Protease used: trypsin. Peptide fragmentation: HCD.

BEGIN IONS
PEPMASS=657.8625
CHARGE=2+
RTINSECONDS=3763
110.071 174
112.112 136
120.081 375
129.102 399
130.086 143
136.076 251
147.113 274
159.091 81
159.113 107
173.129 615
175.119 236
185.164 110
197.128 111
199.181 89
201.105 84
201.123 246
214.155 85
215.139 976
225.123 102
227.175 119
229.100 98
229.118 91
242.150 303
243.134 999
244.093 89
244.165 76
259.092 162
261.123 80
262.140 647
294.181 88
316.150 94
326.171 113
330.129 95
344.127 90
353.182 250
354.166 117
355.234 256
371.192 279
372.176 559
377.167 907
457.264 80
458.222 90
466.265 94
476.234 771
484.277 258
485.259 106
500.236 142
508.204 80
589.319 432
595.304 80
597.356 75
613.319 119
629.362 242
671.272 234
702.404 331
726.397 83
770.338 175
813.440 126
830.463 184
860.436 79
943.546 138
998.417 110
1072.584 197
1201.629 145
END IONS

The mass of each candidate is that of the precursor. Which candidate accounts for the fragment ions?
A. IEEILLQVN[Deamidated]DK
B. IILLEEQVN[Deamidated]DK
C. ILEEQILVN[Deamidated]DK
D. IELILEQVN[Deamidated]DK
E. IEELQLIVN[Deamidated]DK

E, which is IEELQLIVN[Deamidated]DK. Matched b and y ions by option: 11 for A, 6 for B, 12 for C, 7 for D and 15 for E.

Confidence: 99%
Fragment matches: 147.113 [y1], 262.140 [y2], 377.167 [y3], 476.234 [y4], 589.319 [y5], 702.404 [y6], 830.463 [y7], 943.546 [y8], 1072.584 [y9], 1201.629 [y10], 243.134 [b2], 372.176 [b3], 485.259 [b4], 613.319 [b5], 726.397 [b6], 129.102 [y1-H2O], 130.086 [y1-NH3], 458.222 [y4-H2O], 813.440 [y7-NH3], 225.123 [b2-H2O], 354.166 [b3-H2O], 595.304 [b5-H2O], 215.139 [a2], 457.264 [a4], 199.181 [internal LI-CO], 214.155 [internal LQ-CO], 227.175 [internal LI], 242.150 [internal LQ], 259.092 [internal EE], 330.129 [internal VN[Deamidated]D], 353.182 [internal ELQ-H2O], 355.234 [internal LQL], 371.192 [internal ELQ], 484.277 [internal ELQL], 500.236 [internal EELQ]